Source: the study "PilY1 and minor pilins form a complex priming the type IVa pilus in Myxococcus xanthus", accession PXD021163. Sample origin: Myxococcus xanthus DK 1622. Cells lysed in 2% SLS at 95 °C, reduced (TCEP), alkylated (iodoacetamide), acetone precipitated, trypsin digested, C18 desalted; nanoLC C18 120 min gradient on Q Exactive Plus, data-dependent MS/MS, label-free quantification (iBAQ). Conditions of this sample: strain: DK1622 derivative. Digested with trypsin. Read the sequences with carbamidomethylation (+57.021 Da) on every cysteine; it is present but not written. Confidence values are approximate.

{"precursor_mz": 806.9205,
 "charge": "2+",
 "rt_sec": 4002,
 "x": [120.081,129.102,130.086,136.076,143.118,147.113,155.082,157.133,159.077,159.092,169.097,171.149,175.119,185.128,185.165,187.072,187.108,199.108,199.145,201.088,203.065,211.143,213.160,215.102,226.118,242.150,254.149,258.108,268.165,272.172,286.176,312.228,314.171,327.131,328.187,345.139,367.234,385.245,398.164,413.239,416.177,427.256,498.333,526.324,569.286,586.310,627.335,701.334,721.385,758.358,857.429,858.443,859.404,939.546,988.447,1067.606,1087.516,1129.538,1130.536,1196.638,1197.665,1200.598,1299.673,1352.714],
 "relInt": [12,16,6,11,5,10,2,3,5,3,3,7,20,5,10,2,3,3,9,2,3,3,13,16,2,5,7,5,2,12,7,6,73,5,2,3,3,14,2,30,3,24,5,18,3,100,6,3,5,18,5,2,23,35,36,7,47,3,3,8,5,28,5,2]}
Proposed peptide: VDVVIVETGDPQWR (confidence 0.99)
Elemental formula: C72H113N19O23; Calculated monoisotopic mass: 1611.8257 Da; Mass error: +0.5 ppm; Cleavages seen: 10 of 13; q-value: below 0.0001
Marked peaks: internal TG (159.077), Imm-W (159.092), internal VV-CO (171.149), y1 (175.119), internal VI-CO (185.165), a2 (187.108), internal VV (199.145), internal VI (213.160), b2 (215.102), internal PQ (226.118), a3 (286.176), internal VVI (312.228), b3 (314.171), a4 (385.245), internal GDPQ (398.164), b4 (413.239), internal DVVI (427.256), b5 (526.324), y4-NH3 (569.286), y4 (586.310), y5 (701.334), y6 (758.358), y7 (859.404), y8 (988.447), y9 (1087.516), y10 (1200.598), y11 (1299.673)